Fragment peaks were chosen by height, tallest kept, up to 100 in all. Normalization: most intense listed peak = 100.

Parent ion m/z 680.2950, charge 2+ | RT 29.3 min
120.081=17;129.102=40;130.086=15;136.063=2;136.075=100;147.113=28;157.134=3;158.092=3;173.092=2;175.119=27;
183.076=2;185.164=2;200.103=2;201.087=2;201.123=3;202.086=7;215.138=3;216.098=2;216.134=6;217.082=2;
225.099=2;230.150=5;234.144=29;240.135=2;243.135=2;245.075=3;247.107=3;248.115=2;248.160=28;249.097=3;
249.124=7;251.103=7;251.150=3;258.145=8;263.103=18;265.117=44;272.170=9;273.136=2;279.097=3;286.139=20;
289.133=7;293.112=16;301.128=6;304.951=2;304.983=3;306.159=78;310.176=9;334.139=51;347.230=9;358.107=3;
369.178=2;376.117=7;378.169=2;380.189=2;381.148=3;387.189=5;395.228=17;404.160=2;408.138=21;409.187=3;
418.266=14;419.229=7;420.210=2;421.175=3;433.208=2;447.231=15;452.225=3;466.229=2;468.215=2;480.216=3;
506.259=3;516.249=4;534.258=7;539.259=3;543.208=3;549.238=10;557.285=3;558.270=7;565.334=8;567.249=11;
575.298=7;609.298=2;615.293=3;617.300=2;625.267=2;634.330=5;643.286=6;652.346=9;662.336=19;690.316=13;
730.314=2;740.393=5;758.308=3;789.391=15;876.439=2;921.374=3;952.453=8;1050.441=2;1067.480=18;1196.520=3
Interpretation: YEDYVDQHYK
Confidence: 99%
Also possible: nothing close
Mods: none; Elemental formula: C62H82N14O21; Calculated monoisotopic mass: 1358.5779 Da; Precursor mass error: -1.8 ppm; Intensity explained: 39%; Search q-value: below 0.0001; Organism: Mus musculus; Observed mass: 1358.575 Da
Identified fragments:
136.075: immonium Y
265.117: a2
129.102: y1-18
147.113: y1
408.138: b3
1067.480: y8
293.112: b2
130.086: y1-17
447.231: y3
789.391: y6
690.316: y5
310.176: y2
952.453: y7
558.270: y4-17
575.298: y4
1196.520: y9
557.285: y4-18
381.148: internal DQH
480.216: internal VDQH
468.215: y7-17^2+
1050.441: y8-17

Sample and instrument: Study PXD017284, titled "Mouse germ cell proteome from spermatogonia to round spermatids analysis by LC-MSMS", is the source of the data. The sample derives from Mus musculus. The sample: material: male germ cells; time: round spermatids; fraction: fraction 1. The digestion used trypsin. Mass spectrometer Q Exactive HF, fragmentation HCD.